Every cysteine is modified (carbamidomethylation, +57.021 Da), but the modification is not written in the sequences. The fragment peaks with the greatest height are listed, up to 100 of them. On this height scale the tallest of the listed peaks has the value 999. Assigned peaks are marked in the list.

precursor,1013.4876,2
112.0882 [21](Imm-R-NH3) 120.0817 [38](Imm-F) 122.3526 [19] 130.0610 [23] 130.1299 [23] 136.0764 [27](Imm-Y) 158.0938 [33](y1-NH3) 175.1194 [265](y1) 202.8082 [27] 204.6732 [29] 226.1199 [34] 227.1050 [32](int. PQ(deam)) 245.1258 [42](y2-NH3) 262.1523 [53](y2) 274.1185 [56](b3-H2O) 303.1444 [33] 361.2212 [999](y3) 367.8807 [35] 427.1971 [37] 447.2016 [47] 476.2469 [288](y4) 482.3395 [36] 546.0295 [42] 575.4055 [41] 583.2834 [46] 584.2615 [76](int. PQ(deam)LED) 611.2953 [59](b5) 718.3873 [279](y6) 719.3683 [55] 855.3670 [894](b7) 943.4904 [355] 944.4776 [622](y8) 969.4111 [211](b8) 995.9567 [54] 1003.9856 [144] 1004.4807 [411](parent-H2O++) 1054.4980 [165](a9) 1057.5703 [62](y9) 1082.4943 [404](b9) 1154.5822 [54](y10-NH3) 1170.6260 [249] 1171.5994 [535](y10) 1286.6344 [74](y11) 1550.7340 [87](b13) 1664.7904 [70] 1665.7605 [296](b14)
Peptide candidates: {"FSGYREDNIPQ(deam)LEDVSR": 0.99}
Modified residues: deamidation on Q11 | Elemental formula: C87H132N24O32 | Precursor mass error: +8.2 ppm | Protein match: Tyrosine 3-monooxygenase (TH, P07101) | Organism: Homo sapiens | Neutral mass: 2024.961 Da | Stretches of unproven order: F1-R5, P10-Q11, L12-E13

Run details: Taxonomy: Homo sapiens. Proteins were digested with trypsin. Fragmentation was carried out by HCD.